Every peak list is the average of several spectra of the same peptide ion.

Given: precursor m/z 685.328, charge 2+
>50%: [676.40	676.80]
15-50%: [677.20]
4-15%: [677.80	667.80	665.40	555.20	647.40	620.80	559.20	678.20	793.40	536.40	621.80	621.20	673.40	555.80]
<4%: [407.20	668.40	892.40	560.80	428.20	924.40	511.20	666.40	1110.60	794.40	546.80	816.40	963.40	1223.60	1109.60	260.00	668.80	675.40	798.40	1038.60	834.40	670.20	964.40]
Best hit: EMANMKEEFLK [very high]
Modified residues: none
Molecular formula: C59H96N14O19S2
Monoisotopic mass: 1368.6418 Da
Explained intensity: 46%
Backbone bonds with an ion: 8 of 10
Order not fixed by the main ion series: F9-K11
Peak labels: 407.20 y3 | 536.40 y4 | 665.40 y5 | 793.40 y6 | 924.40 y7 | 1038.60 y8 | 1109.60 y9 | 555.20 y9++ | 620.80 y10++ | 834.40 b7 | 963.40 b8 | 647.40 y5-H2O | 428.20 b4-H2O | 559.20 b5-H2O | 816.40 b7-H2O | 676.40 precursor-H2O++ | 666.40 y5 M+1 | 794.40 y6 M+1

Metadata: The sample analysed here came from Danio rerio. These are CID spectra. The fragment scans are low resolution (about ±0.5 m/z).